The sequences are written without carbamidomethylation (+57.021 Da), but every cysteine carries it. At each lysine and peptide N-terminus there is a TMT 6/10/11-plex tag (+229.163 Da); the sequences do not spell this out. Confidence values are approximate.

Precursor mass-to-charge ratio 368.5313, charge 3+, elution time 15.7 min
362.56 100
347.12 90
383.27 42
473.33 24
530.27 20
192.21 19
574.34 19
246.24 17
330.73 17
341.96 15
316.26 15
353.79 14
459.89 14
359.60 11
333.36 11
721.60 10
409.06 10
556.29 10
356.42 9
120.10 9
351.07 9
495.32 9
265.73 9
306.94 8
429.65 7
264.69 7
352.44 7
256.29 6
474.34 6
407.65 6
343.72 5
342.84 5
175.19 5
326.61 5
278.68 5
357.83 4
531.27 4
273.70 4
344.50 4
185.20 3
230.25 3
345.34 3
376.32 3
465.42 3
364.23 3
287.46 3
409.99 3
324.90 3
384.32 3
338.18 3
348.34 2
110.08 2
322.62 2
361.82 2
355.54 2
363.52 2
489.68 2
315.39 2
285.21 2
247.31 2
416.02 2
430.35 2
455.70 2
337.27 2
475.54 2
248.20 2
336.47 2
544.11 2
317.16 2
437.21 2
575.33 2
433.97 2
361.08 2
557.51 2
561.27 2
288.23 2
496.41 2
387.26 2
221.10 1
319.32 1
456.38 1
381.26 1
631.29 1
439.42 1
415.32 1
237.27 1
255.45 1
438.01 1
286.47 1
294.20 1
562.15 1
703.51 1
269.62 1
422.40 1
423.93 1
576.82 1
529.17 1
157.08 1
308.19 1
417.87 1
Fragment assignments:
175.19  y1
246.24  y2
383.27  y3
192.21  y3(2+)
530.27  y4
265.73  y4(2+)
473.33  b2
574.34  b3
465.42  b6(2+)
556.29  b3-H2O
316.26  a1 or y5(2+)
362.56  precursor-H2O(3+)
110.08  immonium H
120.10  immonium F
384.32  y3 M+1
474.34  b2 M+1
531.27  y4 M+1
575.33  b3 M+1
Peptide call: NETFHAR [almost certain, 99%]
PTMs: only the fixed ones | Chemical formula: C45[13C]4H75N14[15N]O14 | Theoretical neutral mass: 1102.5722 Da | Precursor error: -0.2 ppm | From protein: ATP synthase peripheral stalk subunit d, mitochondrial (Atp5pd, Q9DCX2) | Protein positions: 35-41 | Species: Mus musculus | Specificity: one end was not made by the enzyme | Residues the ladder does not order: N1-E2

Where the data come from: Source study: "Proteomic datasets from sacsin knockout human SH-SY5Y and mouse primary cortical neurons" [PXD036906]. Organism: Mus musculus. The protein sample was treated with trypsin for digestion. The fragments were produced by CID. Low-resolution MS/MS; allow 0.5 m/z on fragment masses.